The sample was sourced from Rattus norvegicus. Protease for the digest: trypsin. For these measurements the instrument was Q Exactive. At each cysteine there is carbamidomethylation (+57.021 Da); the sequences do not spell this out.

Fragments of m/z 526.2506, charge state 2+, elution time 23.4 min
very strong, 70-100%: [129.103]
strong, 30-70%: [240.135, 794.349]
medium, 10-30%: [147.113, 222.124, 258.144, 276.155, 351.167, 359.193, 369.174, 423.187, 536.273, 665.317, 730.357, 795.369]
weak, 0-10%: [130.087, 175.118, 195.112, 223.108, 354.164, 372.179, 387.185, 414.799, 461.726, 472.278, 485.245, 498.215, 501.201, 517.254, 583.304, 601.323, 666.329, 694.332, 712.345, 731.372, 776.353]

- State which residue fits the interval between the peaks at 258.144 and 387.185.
  Measured gap 129.041 versus residue mass 129.043: a match to glutamate (E).

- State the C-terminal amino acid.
  K = lysine.

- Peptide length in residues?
  It contains 8 residues.

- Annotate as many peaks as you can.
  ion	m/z
y1	147.11
y2	276.16
y3	423.19
y4	536.27
y5	665.32
y6	794.35
y7++	461.73
b2	258.14
b3	387.19
b6	776.35
y1-H2O	129.10
y1-NH3	130.09
y4-CH4SO	472.28
y6-CH4SO	730.36
b2-H2O	240.14
b3-H2O	369.17
b4-H2O	498.22
b6-CH4SO	712.35
a3	359.19
precursor-H2O++	517.25

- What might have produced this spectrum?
  EKEELM(+15.99)EK
How sure: almost certain, 99%

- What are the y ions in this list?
  y1, y2, y3, y4, y5, y6 and y7.

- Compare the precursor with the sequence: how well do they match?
  A theoretical m/z of 526.2524 puts the error at -3.5 ppm.

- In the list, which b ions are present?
  b2, b3 and b6.

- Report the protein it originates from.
  Moesin (Msn, O35763), residues 343 to 350.